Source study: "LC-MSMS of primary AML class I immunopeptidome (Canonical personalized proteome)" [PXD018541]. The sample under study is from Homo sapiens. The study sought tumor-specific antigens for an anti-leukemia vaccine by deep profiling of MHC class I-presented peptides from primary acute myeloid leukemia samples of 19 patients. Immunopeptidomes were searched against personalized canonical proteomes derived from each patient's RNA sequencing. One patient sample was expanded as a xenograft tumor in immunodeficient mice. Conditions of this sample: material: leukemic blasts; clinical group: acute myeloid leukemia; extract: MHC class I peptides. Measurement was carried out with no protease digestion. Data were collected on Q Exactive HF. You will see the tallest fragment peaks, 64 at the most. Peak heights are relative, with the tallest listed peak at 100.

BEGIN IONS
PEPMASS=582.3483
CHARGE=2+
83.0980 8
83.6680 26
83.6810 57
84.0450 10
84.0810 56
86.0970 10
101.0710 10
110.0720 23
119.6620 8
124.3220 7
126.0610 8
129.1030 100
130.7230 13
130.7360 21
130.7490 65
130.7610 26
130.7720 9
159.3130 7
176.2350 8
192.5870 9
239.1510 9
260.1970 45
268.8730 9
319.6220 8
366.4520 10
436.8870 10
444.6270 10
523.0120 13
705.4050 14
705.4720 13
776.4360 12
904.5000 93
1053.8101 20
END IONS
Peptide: KRYKEAQKI, probability 0.90
Mods: none | Chemical formula: C52H90N16O14 | Calculated mass: 1162.6822 Da | Mass error: -0.2 ppm | Intensity explained: 34% | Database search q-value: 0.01 | Source protein: 26S proteasome non-ATPase regulatory subunit 3 (PSMD3, O43242) | Protein positions: 179-187 | Order not shown by the fragments: K1-E5, K8-I9
Assignments:
| m/z | ion |
|---|---|
| 84.0450 | immonium E-H2O |
| 84.0810 | immonium K-NH3 |
| 86.0970 | immonium L/I |
| 101.0710 | immonium Q |
| 260.1970 | y2+ |
| 705.4050 | b5+ |
| 776.4360 | b6+ |
| 904.5000 | b7+ |